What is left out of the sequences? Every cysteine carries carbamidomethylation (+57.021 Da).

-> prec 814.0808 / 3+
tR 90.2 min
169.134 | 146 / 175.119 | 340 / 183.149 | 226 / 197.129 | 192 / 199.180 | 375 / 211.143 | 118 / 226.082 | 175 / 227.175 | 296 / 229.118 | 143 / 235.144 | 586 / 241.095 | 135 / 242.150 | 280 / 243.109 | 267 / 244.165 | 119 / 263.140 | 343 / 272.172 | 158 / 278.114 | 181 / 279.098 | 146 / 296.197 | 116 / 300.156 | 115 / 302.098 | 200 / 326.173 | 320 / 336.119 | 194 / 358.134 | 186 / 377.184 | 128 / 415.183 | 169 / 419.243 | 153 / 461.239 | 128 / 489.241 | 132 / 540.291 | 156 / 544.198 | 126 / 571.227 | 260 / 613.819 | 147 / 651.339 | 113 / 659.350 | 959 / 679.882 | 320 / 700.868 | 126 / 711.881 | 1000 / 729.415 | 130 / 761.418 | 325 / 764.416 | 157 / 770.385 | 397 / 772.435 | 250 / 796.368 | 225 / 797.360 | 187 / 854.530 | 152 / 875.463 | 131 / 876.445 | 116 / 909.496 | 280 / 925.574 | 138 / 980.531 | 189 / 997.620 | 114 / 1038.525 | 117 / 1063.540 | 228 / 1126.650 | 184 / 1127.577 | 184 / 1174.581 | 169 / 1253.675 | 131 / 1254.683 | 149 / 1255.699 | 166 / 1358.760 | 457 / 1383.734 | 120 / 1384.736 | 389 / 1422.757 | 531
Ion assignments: 175.119 y(1); 235.144 a(2); 263.140 b(2); 296.197 internal VPV; 300.156 internal ADI; 302.098 internal DAD; 358.134 internal NQD; 377.184 b(3); 415.183 internal DADI; 419.243 internal AHLP; 613.819 y(12)(2+); 659.350 y(7); 679.882 y(14)-64(2+); 711.881 y(14)(2+); 729.415 y(15)-64(2+); 761.418 y(15)(2+); 772.435 y(8); 909.496 y(9); 980.531 y(10); 1127.577 y(11); 1358.760 y(14)-64; 1422.757 y(14)
Call: VYNQDADIVPVVM(ox)AHLPAGTSAR [confident]
Mods: oxidation on M13 | Chemical formula: C106H170N30O34S | Calculated mass: 2439.2216 Da | Error: -0.4 ppm | Share of listed intensity explained: 48% | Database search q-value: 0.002 | From protein: Egg-specific protein (693022, Q17219) | Position in protein: 427-449 | Precursor neutral mass: 2439.221 Da | Peptide ends: one end was not made by the enzyme | Residues whose order the peaks leave open: V1-Y2, Q4-I8, P10-V11, P17-A22

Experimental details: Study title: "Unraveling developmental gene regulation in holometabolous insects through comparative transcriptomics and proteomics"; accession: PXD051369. The sample under study is from Bombyx mori. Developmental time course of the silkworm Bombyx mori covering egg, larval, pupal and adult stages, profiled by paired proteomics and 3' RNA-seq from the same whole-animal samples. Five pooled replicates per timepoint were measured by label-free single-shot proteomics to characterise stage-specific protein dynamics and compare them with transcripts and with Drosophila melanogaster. Conditions of this sample: material: whole animal; time: egg, freshly laid (white); stage: egg. The digesting enzyme was trypsin. Run on Orbitrap Exploris 480, fragmented with HCD.